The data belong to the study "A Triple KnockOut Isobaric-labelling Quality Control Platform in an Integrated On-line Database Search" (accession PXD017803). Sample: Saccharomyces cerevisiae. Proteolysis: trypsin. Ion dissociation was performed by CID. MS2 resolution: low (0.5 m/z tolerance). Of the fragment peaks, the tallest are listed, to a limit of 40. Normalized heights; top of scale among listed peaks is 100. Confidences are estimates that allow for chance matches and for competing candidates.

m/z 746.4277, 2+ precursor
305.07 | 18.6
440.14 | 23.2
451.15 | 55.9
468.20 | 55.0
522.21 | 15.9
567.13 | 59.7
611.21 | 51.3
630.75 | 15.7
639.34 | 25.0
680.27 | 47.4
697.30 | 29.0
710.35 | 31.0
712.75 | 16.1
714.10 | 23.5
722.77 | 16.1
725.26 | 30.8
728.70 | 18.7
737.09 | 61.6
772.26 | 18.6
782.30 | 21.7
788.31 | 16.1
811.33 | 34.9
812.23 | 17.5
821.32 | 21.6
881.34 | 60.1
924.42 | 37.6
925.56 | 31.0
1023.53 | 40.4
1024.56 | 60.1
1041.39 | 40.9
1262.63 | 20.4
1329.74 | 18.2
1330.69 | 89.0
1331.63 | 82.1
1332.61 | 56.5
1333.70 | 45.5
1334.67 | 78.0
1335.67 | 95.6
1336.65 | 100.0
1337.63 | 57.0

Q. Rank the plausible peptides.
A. [+304.2054]-YSNLVC[+57.0215]K[+304.2054] - 0.95

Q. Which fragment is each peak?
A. precursor-H2O++ 737.09; y6 1024.56; b5 881.34; y1 451.15; b1 468.20; y2 611.21; b6 1041.39; y3 710.35; a1 440.14; b4 782.30

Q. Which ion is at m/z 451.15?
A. Peak at m/z 451.15, assigned y1: the last residue (K), charge 1+.

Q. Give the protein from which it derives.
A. Small ribosomal subunit protein uS13A (RPS18A, P0CX55), residues 42 to 48.